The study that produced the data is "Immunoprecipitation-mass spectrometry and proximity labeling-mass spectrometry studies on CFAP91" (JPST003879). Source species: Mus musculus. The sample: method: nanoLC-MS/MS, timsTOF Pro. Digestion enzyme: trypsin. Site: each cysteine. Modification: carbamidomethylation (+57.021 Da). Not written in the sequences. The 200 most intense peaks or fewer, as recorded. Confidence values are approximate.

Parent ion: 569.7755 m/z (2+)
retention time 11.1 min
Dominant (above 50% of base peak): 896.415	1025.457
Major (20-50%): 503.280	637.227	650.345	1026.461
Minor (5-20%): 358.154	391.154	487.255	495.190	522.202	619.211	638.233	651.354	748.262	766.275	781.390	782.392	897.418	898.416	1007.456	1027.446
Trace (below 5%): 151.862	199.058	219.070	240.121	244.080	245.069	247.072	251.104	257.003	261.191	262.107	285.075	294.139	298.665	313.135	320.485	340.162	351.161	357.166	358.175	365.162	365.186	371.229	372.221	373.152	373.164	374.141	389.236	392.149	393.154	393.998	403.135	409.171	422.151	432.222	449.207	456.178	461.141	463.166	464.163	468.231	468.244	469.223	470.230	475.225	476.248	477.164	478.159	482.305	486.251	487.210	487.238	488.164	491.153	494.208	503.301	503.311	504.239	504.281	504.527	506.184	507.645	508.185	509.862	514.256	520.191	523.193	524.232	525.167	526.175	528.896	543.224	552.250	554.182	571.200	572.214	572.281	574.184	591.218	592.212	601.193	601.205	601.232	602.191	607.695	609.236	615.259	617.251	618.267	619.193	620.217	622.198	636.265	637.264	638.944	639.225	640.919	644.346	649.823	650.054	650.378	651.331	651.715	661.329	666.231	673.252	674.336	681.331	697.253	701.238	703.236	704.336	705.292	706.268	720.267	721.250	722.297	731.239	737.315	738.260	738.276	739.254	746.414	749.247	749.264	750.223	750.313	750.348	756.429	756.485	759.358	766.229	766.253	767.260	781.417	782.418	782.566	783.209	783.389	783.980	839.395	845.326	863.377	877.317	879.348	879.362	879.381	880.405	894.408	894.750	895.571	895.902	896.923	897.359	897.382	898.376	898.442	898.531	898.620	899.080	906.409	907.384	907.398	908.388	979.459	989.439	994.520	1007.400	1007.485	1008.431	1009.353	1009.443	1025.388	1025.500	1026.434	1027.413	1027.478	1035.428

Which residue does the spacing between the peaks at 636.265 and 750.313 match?
Measured gap 114.048 versus residue mass 114.043: a match to asparagine (N).

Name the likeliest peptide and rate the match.
1. IEDMFNEIK, 99%

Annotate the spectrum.
896.415 y7 | 1025.457 y8 | 650.345 y5 | 503.280 y4 | 1026.461 y8 M+1 | 1007.456 y8-H2O | 781.390 y6 | 358.154 b3 | 651.354 y5 M+1 | 782.392 y6 M+1 | 879.348 b7 | 508.185 internal DMFN | 504.239 internal FNEI | 1008.431 y8-NH3 | 389.236 y3 | 1009.443 y8-NH3 M+1 | 879.381 y7-NH3 | 486.251 y4-NH3 | 636.265 b5 | 371.229 y3-H2O | 618.267 b5-H2O | 750.313 b6 | 247.072 internal DM | 393.154 internal MFN